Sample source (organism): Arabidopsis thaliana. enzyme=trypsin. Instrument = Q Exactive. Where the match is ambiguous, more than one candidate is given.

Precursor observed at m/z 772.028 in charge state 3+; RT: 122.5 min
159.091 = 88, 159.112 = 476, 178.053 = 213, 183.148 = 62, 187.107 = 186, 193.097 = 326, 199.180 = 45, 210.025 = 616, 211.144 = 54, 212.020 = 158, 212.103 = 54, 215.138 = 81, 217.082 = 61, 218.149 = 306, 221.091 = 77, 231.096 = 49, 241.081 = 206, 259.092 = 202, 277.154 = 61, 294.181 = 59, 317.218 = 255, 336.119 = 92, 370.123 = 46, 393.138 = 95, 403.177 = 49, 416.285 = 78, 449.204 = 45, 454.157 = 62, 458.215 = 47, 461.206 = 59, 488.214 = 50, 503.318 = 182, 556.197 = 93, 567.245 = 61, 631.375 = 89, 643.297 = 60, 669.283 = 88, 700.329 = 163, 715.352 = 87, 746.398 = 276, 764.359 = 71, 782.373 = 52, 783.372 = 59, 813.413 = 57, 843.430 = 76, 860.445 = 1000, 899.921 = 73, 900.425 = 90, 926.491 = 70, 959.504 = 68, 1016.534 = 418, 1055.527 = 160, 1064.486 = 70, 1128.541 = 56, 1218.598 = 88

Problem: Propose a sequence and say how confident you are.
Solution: GYGDYLIEEEEGVNDQSVVAK [high]

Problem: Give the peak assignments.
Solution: y2 at 218.149; y3 at 317.218; y3^2 at 159.112; y4 at 416.285; y5 at 503.318; y6 at 631.375; y7 at 746.398; y8 at 860.445; y9 at 959.504; y10 at 1016.534; b2 at 221.091; b4 at 393.138; b5 at 556.197; b6 at 669.283; b7 at 782.373; y11-NH3 at 1128.541; b7-H2O at 764.359; a2 at 193.097; int. SV at 187.107; int. EE-CO at 231.096; int. EE-H2O at 241.081; int. EE at 259.092; int. YL at 277.154; int. YGD at 336.119; int. GDYL at 449.204

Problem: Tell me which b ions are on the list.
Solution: b2, b4, b5, b6 and b7.